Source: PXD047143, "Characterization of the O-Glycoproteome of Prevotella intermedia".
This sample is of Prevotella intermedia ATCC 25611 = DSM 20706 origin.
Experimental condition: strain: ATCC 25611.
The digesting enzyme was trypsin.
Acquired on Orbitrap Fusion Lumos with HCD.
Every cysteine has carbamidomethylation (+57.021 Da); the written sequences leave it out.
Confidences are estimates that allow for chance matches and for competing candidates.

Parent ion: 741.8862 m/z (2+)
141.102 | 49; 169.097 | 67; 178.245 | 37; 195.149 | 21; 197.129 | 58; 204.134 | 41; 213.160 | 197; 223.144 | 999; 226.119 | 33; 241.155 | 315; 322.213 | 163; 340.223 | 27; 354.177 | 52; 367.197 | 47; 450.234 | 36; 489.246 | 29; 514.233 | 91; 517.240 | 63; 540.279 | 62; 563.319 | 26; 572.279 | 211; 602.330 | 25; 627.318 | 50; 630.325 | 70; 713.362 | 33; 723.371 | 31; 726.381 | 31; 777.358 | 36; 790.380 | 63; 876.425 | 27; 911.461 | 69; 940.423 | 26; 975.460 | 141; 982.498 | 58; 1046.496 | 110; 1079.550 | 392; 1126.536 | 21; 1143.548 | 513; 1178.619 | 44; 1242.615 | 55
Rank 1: (+26)-ITVPAGQYIM(ox)YGK [85%] or another sequence or form [15%]
PTMs: an acetaldehyde adduct on the N-terminus and oxidation on M10
Mass error: -0.7 ppm
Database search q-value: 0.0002
Order taken from the database: I1-T2, G6-Q7, G12-K13
Assigned peaks: 141.102 [PA-28 internal]; 169.097 [PA internal]; 197.129 [VP internal]; 204.134 [y2]; 213.160 [a2]; 223.144 [b2-18]; 226.119 [PAG internal]; 241.155 [b2]; 322.213 [b3-18]; 340.223 [b3]; 354.177 [PAGQ internal]; 367.197 [y3]; 450.234 [y4-64]; 514.233 [y4]; 517.240 [PAGQY internal]; 540.279 [y10-64^2]; 563.319 [y5-64]; 572.279 [y10^2]; 627.318 [y5]; 630.325 [PAGQYI internal]; 726.381 [y6-64]; 790.380 [y6]; 911.461 [y8-64]; 975.460 [y8]; 982.498 [y9-64]; 1046.496 [y9]; 1079.550 [y10-64]; 1143.548 [y10]; 1178.619 [y11-64]; 1242.615 [y11]